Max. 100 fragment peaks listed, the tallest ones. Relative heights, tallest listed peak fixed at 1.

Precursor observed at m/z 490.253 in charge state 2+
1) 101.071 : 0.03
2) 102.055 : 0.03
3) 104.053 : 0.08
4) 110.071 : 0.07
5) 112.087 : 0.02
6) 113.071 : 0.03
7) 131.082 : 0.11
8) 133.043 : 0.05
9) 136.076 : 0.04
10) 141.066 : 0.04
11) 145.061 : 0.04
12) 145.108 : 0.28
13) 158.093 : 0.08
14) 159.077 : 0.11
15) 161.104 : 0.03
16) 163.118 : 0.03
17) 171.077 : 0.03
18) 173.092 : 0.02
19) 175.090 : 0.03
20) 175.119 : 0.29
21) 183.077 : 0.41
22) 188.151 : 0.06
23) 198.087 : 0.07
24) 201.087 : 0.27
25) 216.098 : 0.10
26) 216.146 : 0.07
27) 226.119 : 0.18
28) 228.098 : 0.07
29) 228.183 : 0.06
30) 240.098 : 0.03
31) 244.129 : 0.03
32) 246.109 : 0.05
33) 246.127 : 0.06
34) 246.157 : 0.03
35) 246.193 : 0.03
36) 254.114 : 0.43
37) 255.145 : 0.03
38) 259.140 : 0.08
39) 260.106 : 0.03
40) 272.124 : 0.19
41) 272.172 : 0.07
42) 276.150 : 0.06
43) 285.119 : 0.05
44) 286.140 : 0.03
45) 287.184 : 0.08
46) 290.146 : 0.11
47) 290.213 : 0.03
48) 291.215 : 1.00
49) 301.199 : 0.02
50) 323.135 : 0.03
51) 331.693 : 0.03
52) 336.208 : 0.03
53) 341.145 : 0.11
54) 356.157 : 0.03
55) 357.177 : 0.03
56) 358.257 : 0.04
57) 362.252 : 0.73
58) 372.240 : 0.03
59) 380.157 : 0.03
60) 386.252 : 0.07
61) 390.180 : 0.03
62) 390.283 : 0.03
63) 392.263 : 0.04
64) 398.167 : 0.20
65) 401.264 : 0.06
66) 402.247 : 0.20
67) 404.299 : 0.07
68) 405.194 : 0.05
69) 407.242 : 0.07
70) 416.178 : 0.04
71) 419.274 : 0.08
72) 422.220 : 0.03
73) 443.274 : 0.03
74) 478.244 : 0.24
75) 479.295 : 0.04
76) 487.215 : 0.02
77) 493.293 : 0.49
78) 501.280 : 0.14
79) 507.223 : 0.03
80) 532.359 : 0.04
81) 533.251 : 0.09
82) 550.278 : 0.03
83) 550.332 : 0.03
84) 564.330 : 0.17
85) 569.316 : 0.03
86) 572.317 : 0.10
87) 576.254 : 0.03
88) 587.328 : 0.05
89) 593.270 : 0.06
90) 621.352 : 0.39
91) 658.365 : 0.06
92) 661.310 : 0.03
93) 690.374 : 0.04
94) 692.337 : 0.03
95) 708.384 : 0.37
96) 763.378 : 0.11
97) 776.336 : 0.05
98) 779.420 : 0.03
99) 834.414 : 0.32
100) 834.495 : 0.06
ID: [Acetyl]-ASASGAMAK[iTRAQ4plex], 99%
Calculated mass: 978.4926 Da | Intensity explained: 58% | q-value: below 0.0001 | Protein's organism: Mus musculus
Fragment annotation:
y1+ 291.22
y2+ 362.25
y3+ 493.29
y4+ 564.33
y5+ 621.35
y6+ 708.38
y7+ 779.42
b2+ 201.09
b3+ 272.12
b5+ 416.18
b6+ 487.22
y6-H2O+ 690.37
b2-H2O+ 183.08
b3-H2O+ 254.11
b4-H2O+ 341.15
b5-H2O+ 398.17
a2+ 173.09
a3+ 244.13
SA-CO internal 131.08
SA-H2O internal 141.07
SG internal 145.06
SA internal 159.08
ASG-H2O internal 198.09
ASG internal 216.10
SAS-H2O internal 228.10
SAS internal 246.11
GAM internal 260.11
Imm-M 104.05
tag ion 145.11

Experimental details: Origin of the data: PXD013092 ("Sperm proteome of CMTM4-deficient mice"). Sample: Mus musculus. Sample conditions: material: sperm; itraq mix: Cmtm4 knockout and wild type. enzyme=trypsin. Instrument used: Q Exactive.